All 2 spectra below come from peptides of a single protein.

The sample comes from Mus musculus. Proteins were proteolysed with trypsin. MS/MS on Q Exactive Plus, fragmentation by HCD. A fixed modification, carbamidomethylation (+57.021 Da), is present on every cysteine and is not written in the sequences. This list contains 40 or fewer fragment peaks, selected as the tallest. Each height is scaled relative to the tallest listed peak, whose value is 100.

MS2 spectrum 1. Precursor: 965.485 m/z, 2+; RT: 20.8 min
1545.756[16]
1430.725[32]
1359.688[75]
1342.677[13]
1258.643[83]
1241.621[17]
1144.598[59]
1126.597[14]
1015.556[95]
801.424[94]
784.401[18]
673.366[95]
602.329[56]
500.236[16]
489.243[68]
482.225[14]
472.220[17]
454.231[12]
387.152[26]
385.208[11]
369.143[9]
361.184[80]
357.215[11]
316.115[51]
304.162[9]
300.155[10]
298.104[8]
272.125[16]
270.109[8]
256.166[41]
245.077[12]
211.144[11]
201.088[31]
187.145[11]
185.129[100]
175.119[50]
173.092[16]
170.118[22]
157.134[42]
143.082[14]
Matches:
1. LAAEDATNEK[hydroxyisobutyryl]QALQGER: 90%
Ions assigned: int. AA (143.082), a2 (157.134), int. AT (173.092), y1 (175.119), b2 (185.129), int. AE (201.088), int. ED (245.077), b3 (256.166), int. AAE (272.125), int. AED-H2O (298.104), y2 (304.162), int. AED (316.115), a4 (357.215), y3 (361.184), b4 (385.208), int. AAED (387.152), y4-NH3 (472.220), b5-H2O (482.225), y4 (489.243), b5 (500.236), y5 (602.329), y6 (673.366), y7-NH3 (784.401), y7 (801.424), y8 (1015.556), y9-H2O (1126.597), y9 (1144.598), y10-NH3 (1241.621), y10 (1258.643), y11 (1359.688), y12 (1430.725), y13 (1545.756)

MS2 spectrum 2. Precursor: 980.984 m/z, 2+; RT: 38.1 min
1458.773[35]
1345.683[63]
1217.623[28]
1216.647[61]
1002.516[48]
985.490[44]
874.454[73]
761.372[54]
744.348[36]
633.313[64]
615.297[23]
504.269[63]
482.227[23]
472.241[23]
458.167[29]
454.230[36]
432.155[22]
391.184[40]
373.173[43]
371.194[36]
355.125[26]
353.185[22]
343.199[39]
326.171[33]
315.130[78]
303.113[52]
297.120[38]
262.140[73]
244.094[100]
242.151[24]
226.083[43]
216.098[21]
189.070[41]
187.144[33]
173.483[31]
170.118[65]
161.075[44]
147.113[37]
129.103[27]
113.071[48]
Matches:
1. GMNEALEK[hydroxyisobutyryl]QLQELEDK: 90%
Ions assigned: y1-H2O (129.103), y1 (147.113), a2 (161.075), b2 (189.070), int. NE-CO (216.098), int. NE-H2O (226.083), int. QL (242.151), int. NE (244.094), y2 (262.140), int. NEA-H2O (297.120), b3 (303.113), int. NEA (315.130), int. K[hydroxyisobutyryl]Q (343.199), int. LQE-H2O (353.185), int. LQE (371.194), y3-H2O (373.173), y3 (391.184), b4 (432.155), int. EK[hydroxyisobutyryl]Q-H2O (454.230), int. EK[hydroxyisobutyryl]Q (472.241), y4 (504.269), y5-H2O (615.297), y5 (633.313), y6-NH3 (744.348), y6 (761.372), y7 (874.454), y8-NH3 (985.490), y8 (1002.516), y9 (1216.647), y10 (1345.683), y11 (1458.773)

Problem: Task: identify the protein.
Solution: Neurofilament light polypeptide (Nefl, P08551).

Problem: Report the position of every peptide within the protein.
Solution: LAAEDATNEKQALQGER (148-164), GMNEALEKQLQELEDK (325-340).

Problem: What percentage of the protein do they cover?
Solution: The peptides include 33 of the 543 residues of the protein (6%).